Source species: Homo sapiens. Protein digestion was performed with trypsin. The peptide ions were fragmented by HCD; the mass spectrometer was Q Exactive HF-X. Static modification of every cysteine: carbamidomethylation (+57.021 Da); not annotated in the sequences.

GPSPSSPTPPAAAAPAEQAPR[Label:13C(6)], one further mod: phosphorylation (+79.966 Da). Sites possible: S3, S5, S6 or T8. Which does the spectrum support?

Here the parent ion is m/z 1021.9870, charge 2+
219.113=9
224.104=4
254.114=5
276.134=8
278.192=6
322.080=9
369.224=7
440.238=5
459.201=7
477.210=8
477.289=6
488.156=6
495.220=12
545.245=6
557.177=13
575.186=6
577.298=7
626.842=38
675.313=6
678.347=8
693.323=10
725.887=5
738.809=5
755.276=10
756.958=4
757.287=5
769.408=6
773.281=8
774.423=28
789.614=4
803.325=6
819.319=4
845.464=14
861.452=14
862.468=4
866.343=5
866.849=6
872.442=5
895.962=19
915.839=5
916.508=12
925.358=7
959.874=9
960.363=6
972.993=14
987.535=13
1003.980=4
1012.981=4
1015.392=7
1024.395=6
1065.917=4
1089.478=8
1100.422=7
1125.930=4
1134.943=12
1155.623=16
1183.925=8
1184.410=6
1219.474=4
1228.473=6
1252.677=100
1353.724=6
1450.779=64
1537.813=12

b3 at 322.080 and y18 2+ at 861.452 can be matched with the modification on S3, but not with it on S5. S3 accounts for b3 at 322.080, y18 2+ at 861.452 and y16 at 1537.813, which S6 cannot do. S3 fits y18 2+ at 861.452, y15 at 1450.779 and y16 at 1537.813; the alternative, T8, fails to. Site: S3. Peptide: GPS[Phospho]PSSPTPPAAAAPAEQAPR[Label:13C(6)].

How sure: confident
Assigned peaks:
m/z 278.192: y2
m/z 477.289: y4
m/z 774.423: y7
m/z 845.464: y8
m/z 987.535: y10
m/z 1155.623: y12
m/z 1252.677: y13
m/z 626.842: y13 2+
m/z 1353.724: y14
m/z 1450.779: y15
m/z 725.887: y15 2+
m/z 1537.813: y16
m/z 769.408: y16 2+
m/z 861.452: y18 2+
m/z 322.080: b3
m/z 895.962: y19-H3PO4 2+
m/z 224.104: b3-H3PO4
m/z 488.156: b5-H2O
m/z 495.220: b6-H3PO4
m/z 575.186: b6-H2O
m/z 693.323: b8-H3PO4
m/z 773.281: b8-H2O
m/z 972.993: precursor-H3PO4 2+
m/z 1012.981: precursor-H2O 2+